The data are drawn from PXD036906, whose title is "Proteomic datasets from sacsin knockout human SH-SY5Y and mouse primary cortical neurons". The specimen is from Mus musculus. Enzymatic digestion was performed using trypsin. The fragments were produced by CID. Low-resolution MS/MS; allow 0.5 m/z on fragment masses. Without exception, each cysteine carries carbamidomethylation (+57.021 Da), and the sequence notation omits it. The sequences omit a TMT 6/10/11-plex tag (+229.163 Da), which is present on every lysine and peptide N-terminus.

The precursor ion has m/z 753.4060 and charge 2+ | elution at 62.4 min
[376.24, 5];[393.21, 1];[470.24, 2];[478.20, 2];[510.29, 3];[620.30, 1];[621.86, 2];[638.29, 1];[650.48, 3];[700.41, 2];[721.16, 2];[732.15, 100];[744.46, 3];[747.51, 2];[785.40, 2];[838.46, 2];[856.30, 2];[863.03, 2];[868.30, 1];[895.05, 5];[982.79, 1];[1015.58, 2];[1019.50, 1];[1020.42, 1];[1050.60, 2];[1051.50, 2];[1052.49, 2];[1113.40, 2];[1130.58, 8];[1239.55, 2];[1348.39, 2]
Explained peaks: 376.24 is y1, 638.29 is y3, 856.30 is y5, 650.48 is b3, 721.16 is b4, 1130.58 is b7, 838.46 is y5-H2O, 744.46 is parent-H2O²⁺
Candidates:
1. YQEAFFDK, probability 99%
Molecular formula: C66[13C]8H106N12[15N]2O19
Monoisotopic mass: 1504.7968 Da
Backbone bonds with an ion: 4 of 7
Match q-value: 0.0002
Protein's organism: Mus musculus
Measured neutral mass: 1504.797 Da
Order not shown by the fragments: Y1-E3, F6-D7